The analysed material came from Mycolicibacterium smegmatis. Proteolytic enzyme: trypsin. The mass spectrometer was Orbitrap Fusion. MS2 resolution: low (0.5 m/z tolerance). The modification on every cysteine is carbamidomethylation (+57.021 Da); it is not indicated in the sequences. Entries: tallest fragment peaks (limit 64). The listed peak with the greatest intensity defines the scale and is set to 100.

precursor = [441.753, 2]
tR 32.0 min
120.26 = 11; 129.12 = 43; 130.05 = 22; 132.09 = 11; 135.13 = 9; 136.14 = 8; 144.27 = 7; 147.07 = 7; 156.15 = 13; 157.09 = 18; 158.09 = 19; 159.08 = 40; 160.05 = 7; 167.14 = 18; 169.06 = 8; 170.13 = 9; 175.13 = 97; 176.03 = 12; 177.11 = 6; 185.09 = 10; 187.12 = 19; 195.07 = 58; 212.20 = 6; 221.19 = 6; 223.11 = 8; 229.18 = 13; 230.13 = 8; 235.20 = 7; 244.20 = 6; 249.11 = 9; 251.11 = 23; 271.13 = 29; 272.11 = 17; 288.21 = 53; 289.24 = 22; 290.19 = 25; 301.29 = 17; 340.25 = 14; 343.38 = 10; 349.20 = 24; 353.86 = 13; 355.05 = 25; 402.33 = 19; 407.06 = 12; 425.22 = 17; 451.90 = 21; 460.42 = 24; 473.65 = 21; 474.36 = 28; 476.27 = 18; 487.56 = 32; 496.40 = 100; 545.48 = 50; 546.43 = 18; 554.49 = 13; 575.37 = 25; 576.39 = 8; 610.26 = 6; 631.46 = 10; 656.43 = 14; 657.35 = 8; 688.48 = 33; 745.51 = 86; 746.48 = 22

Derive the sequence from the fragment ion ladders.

Precursor m/z 441.753 at 2+ works out to 881.491 Da neutral mass.

Take water plus a proton (19.018) as the start and read the y series from the C-terminus:
y1 175.13: +156.11 = R
y 476.27: +301.14 = a mass that would fit D + W
y 575.37: +99.10 = V
y 688.48: +113.11 = L/I
y 745.51: +57.03 = G
Final y -> MH+: 136.99 = H

The steps fix HGLV{301.14}R, where a mass stands for residues that they leave open. L is written for L/I.

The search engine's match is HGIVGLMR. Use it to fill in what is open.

301.14 = GLM (calculated 301.146)
Its calculated mass is 881.491 Da, and the precursor gives 881.491.

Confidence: very high, 99%
Annotated peaks:
* 175.13 = y1
* 476.27 = y4
* 575.37 = y5
* 688.48 = y6
* 745.51 = y7
* 195.07 = b2
* 158.09 = y1-NH3
* 290.19 = b3-H2O
* 167.14 = a2
* 288.21 = y2-H2O or y5++
* 576.39 = y5 isotope
* 746.48 = y7 isotope